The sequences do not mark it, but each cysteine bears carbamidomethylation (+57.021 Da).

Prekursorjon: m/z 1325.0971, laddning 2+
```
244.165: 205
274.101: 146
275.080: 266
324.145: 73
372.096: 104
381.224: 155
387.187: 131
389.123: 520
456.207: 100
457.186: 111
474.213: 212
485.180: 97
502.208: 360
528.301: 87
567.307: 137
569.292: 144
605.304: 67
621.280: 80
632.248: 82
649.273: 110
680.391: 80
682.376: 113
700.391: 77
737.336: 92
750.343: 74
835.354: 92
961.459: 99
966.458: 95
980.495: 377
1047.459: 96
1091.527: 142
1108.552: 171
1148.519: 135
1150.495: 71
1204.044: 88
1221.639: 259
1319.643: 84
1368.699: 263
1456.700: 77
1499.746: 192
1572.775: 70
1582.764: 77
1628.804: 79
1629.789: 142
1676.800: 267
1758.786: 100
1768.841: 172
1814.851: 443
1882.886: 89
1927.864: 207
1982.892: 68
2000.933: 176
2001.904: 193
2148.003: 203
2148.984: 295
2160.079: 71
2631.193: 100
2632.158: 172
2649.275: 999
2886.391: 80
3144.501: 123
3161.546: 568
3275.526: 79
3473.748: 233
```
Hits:
- CNNIFGEGEEMFLQGNEIWHPK - 99%
Cleavages seen: 15 of 21
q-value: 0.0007
Organism: Nematostella vectensis
Identified fragments:
```
244.165: 205 y2
274.101: 146 unassigned
275.080: 266 b2
324.145: 73 internal WH
372.096: 104 b3-NH3
381.224: 155 y3
387.187: 131 unassigned
389.123: 520 b3
456.207: 100 unassigned
457.186: 111 unassigned
474.213: 212 a4
485.180: 97 b4-NH3
502.208: 360 b4
528.301: 87 unassigned
567.307: 137 y4
569.292: 144 unassigned
605.304: 67 unassigned
621.280: 80 a5
632.248: 82 b5-NH3
649.273: 110 b5
680.391: 80 y5
682.376: 113 unassigned
700.391: 77 unassigned
737.336: 92 unassigned
750.343: 74 unassigned
835.354: 92 unassigned
961.459: 99 unassigned
966.458: 95 unassigned
980.495: 377 y8
1047.459: 96 unassigned
1091.527: 142 y9-NH3
1108.552: 171 y9
1148.519: 135 unassigned
1150.495: 71 unassigned
1204.044: 88 unassigned
1221.639: 259 y10
1319.643: 84 unassigned
1368.699: 263 y11
1456.700: 77 unassigned
1499.746: 192 y12
1572.775: 70 unassigned
1582.764: 77 unassigned
1628.804: 79 y13
1629.789: 142 unassigned
1676.800: 267 unassigned
1758.786: 100 unassigned
1768.841: 172 unassigned
1814.851: 443 y15
1882.886: 89 unassigned
1927.864: 207 unassigned
1982.892: 68 y17-H2O
2000.933: 176 y17
2001.904: 193 unassigned
2148.003: 203 y18
2148.984: 295 unassigned
2160.079: 71 unassigned
2631.193: 100 unassigned
2632.158: 172 unassigned
2649.275: 999 unassigned
2886.391: 80 unassigned
3144.501: 123 unassigned
3161.546: 568 unassigned
3275.526: 79 unassigned
3473.748: 233 unassigned
```

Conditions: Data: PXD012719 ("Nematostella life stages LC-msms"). Species: Nematostella vectensis. Proteins were cut into peptides with trypsin. The spectra were recorded on Q Exactive. Charge deconvolution was applied to those fragments whose charge was readable.